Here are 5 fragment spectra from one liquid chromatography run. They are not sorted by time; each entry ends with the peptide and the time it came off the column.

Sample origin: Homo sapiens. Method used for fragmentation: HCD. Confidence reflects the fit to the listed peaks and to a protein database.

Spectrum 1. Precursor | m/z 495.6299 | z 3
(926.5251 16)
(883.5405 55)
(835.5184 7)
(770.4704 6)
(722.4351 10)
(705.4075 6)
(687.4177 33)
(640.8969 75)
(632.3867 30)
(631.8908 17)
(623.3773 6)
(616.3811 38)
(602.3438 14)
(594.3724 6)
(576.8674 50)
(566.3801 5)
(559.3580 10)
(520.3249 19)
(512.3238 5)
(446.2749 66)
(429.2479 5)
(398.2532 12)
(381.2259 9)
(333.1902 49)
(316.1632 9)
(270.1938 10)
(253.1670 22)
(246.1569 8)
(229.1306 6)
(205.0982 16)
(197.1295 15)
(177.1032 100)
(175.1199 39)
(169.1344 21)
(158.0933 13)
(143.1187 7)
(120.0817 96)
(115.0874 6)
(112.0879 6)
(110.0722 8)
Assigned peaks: 175.12: y1 | 246.16: y2 | 333.19: y3 | 446.27: y4 | 559.36: y5 | 616.38: y6 | 687.42: y7 | 883.54: y9 | 520.32: y10++ | 576.87: y11++ | 640.90: y12++ | 205.10: b2 | 602.34: b5 | 926.53: b9 | 158.09: y1-NH3 | 229.13: y2-NH3 | 316.16: y3-NH3 | 429.25: y4-NH3 | 631.89: y12-H2O++ | 632.39: y12-NH3++ | 177.10: a2 | 169.13: internal PV-CO | 197.13: internal PV | 270.19: internal LR | 398.25: internal QLR | 112.09: R-NH3 immonium | 120.08: F immonium
Assignment: GFQLRPVAGLLSAR
Certainty: confident
Recorded at 47.9 min

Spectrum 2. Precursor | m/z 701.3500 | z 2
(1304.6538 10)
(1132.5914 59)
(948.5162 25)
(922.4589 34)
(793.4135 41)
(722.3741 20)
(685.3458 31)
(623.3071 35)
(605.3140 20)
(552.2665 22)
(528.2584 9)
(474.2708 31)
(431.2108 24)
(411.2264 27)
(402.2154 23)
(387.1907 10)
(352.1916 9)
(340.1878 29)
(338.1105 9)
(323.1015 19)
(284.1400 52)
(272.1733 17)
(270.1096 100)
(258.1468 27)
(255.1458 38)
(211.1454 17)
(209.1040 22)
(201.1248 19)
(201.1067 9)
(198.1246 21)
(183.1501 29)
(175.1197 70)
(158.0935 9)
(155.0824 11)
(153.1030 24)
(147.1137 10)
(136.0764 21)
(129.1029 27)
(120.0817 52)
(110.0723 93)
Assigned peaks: 147.11: y1 | 552.27: y4 | 623.31: y5 | 722.37: y6 | 793.41: y7 | 922.46: y8 | 1132.59: y10 | 1304.65: y12 | 155.08: b2 | 270.11: b3 | 129.10: y1-H2O | 258.15: y2-H2O | 387.19: y3-H2O | 340.19: internal PLE | 411.23: internal PLEA | 120.08: F immonium
Assignment: PGDPLEAVAFEEK
Certainty: confident
Recorded at 53.6 min

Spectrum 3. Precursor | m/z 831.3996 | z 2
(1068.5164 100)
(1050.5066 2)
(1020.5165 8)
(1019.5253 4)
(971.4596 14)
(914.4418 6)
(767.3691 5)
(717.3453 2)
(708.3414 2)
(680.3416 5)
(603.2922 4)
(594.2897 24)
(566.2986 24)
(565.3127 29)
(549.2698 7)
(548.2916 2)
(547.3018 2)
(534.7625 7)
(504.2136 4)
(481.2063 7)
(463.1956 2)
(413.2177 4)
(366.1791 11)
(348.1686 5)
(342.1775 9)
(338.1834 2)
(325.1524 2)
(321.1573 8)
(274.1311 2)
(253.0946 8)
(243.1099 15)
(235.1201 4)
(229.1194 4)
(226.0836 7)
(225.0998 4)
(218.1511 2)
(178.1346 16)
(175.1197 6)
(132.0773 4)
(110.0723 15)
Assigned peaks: 175.12: y1 | 338.18: y2 | 565.31: y4 | 680.34: y5 | 767.37: y6 | 914.44: y7 | 971.46: y8 | 1068.52: y9 | 534.76: y9++ | 603.29: y10++ | 717.35: y12++ | 229.12: b2 | 594.29: b5 | 321.16: y2-NH3 | 547.30: y4-H2O | 1050.51: y9-H2O | 708.34: y12-H2O++ | 566.30: a5 | 225.10: internal DH-CO | 235.12: internal HP | 253.09: internal DH | 366.18: internal LDH | 481.21: internal DLDH | 504.21: internal PGFSD | 110.07: H immonium
Assignment: LDLDHPGFSDQVYR
Certainty: confident
Recorded at 40.6 min

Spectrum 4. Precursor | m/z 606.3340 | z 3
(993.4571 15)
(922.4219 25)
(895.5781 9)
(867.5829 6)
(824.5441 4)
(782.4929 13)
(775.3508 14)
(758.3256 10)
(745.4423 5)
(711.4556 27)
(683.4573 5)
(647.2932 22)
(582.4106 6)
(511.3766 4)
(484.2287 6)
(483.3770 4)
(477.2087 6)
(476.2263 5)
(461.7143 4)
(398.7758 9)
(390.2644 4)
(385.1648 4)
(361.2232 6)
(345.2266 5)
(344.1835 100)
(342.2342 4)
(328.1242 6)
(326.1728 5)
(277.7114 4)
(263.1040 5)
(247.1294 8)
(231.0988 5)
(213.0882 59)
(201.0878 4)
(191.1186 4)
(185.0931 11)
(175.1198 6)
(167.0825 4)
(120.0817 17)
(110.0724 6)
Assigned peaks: 328.12: y3 | 484.23: y4 | 647.29: y5 | 775.35: y6 | 922.42: y7 | 461.71: y7++ | 993.46: y8 | 511.38: b4 | 582.41: b5 | 711.46: b6 | 824.54: b7 | 895.58: b8 | 745.44: b12++ | 758.33: y6-NH3 | 483.38: a4 | 683.46: a6 | 867.58: a8 | 110.07: H immonium | 120.08: F immonium
Assignment: RKLIAEIAFQYRHGD
Certainty: confident
Recorded at 38.5 min

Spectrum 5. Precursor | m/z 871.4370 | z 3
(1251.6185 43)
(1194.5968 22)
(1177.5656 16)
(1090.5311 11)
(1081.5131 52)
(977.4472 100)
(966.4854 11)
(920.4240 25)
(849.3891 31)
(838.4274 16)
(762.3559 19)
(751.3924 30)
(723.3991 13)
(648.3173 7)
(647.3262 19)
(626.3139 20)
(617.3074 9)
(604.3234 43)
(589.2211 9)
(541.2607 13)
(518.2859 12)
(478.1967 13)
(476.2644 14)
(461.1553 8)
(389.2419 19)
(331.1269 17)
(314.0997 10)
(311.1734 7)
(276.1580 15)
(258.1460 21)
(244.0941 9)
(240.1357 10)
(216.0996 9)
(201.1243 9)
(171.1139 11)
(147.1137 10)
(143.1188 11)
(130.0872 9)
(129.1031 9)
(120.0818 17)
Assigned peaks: 147.11: y1 | 276.16: y2 | 389.24: y3 | 518.29: y4 | 647.33: y5 | 762.36: y6 | 849.39: y7 | 920.42: y8 | 977.45: y9 | 1090.53: y10 | 1177.57: y11 | 476.26: b4 | 604.32: b5 | 751.39: b6 | 838.43: b7 | 966.49: b8 | 1081.51: b9 | 541.26: b9++ | 1194.60: b10 | 1251.62: b11 | 626.31: b11++ | 129.10: y1-H2O | 130.09: y1-NH3 | 258.15: y2-H2O | 617.31: b11-H2O++ | 723.40: a6 | 143.12: internal IG-CO | 171.11: internal IG | 201.12: internal SL | 216.10: internal SQ | 244.09: internal QD | 331.13: internal SQD | 461.16: internal SDEE | 478.20: internal FSQD | 120.08: F immonium
Assignment: RTFAQFSQDIGLASLGASDEEIEK
Certainty: confident
Recorded at 51.8 min